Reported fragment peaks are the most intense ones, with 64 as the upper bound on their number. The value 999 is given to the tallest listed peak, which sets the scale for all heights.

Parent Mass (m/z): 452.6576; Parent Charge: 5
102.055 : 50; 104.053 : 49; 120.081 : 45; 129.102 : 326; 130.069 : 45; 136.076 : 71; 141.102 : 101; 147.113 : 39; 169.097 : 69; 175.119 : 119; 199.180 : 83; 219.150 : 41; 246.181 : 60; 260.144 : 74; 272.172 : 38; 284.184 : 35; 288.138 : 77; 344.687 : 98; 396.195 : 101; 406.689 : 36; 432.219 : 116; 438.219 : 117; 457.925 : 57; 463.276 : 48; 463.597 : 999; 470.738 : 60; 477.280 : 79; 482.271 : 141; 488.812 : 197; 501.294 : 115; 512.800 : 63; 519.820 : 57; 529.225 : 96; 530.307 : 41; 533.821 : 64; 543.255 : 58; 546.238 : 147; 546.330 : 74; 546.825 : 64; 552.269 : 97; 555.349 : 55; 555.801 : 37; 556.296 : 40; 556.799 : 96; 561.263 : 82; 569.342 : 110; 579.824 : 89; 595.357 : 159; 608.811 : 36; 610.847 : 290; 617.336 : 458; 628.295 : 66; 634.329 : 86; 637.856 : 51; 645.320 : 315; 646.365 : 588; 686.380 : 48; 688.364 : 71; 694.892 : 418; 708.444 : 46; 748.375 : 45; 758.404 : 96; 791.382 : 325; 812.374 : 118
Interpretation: KESSNVILPAEDGKLRPHLR - 90%
Calculated mass: 2258.2495 Da
Precursor error: +0.9 ppm
Cleavages seen: 8 of 19
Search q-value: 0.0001
Species: Akkermansia muciniphila
Order taken from the database: K1-V6, G13-L19
Ions assigned: 102.055 (imm. E) | 141.102 (PA-CO internal) | 169.097 (PA internal) | 175.119 (y1) | 463.597 (y12³⁺) | 488.812 (y8²⁺) | 501.294 (y13³⁺) | 529.225 (b5-NH3) | 546.330 (y9²⁺) | 610.847 (y10²⁺) | 628.295 (b6-NH3) | 637.856 (y11-NH3²⁺) | 645.320 (b6) | 646.365 (y11²⁺) | 686.380 (y12-NH3²⁺) | 694.892 (y12²⁺) | 758.404 (b7)
Probable co-eluting peptide: LRPDLIYKGPMNHEK, charge 4, m/z 453.50; its peaks: 147.113 (y1) | 482.271 (b4) | 595.357 (b5) | 708.444 (b6) | 812.374 (y7)

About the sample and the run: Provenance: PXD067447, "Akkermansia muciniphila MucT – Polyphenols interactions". The analysed material came from Akkermansia muciniphila ATCC BAA-835. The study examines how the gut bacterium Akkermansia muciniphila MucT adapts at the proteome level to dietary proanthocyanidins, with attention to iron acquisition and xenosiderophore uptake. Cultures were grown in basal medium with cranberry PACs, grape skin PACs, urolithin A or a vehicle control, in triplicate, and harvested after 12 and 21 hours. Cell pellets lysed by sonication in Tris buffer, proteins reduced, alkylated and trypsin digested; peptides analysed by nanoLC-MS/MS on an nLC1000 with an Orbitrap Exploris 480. Sample details: strain: MucT (ATCC BAA-835); material: cells; medium: basal medium; treatment: vehicle control; time: 21 h. Cleaved with trypsin. Recorded with HCD fragmentation (instrument: Orbitrap Exploris 480).